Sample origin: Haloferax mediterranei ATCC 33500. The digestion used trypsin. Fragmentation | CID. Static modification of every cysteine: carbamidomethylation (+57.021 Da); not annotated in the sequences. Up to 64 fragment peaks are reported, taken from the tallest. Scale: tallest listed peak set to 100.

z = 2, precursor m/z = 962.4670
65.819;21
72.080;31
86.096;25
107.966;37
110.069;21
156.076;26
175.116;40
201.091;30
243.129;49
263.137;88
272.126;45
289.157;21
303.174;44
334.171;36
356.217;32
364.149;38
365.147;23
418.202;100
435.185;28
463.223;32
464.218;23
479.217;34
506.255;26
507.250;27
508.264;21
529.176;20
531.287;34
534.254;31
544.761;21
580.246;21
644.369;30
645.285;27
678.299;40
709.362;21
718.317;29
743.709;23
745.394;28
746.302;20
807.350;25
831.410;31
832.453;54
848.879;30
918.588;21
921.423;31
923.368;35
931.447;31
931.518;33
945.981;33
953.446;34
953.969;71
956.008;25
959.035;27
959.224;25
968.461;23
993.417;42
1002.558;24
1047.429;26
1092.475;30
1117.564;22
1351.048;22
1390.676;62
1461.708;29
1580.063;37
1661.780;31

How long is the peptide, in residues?
It has 19 residues.

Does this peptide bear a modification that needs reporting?
No modification to report.

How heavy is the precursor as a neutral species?
The calculation (m/z − 1.00728) × 2 returns 1922.919 Da.

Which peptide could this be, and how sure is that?
VYAEAGSEDAVSTLLDAGR
P(correct): 0.99

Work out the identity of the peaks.
72.080 = imm V, 86.096 = imm L/I, 175.116 = y1, 263.137 = b2, 303.174 = y3, 334.171 = b3, 364.149 = int. YAE, 418.202 = y4, 435.185 = int. YAEA, 463.223 = b4, 506.255 = a5, 531.287 = y5, 534.254 = b5, 644.369 = y6, 678.299 = b7, 807.350 = b8, 831.410 = y17²⁺, 832.453 = y8, 931.518 = y9, 953.446 = p-H2O²⁺, 953.969 = p-NH3²⁺, 993.417 = b10, 1002.558 = y10, 1092.475 = b11, 1117.564 = y11, 1390.676 = y14, 1461.708 = y15, 1661.780 = y17